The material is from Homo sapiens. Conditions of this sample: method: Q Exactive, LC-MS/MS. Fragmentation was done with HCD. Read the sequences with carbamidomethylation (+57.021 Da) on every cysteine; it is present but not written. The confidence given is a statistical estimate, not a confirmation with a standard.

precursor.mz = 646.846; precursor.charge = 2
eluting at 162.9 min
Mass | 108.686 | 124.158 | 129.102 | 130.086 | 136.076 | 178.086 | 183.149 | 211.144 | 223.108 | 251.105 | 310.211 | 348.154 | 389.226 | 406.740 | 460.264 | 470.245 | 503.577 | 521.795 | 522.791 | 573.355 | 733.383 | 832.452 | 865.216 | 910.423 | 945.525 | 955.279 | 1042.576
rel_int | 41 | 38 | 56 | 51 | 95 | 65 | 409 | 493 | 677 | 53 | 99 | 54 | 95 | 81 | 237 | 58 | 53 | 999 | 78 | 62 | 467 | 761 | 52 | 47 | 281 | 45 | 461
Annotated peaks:
573.355,y5
733.383,y6 +C
832.452,y7 +V
945.525,y8 +L
1042.576,y9 +P
521.795,y9²⁺
348.154,b3 +SYP
223.108,a2
183.149,PL-CO internal
211.144,PL internal
310.211,PLV internal
136.076,Imm-Y
First choice: SYPLVCIAKEL (confidence 0.90)
PTMs: only the fixed ones
Monoisotopic mass: 1291.6846 Da
Intensity explained: 82%
Backbone bonds with an ion: 5 of 10
From protein: Liver carboxylesterase 1 (CES1, P23141)
Protein positions: 385-395
Organism: Homo sapiens
Neutral mass: 1291.677 Da
Stretches of unproven order: S1-Y2, I7-L11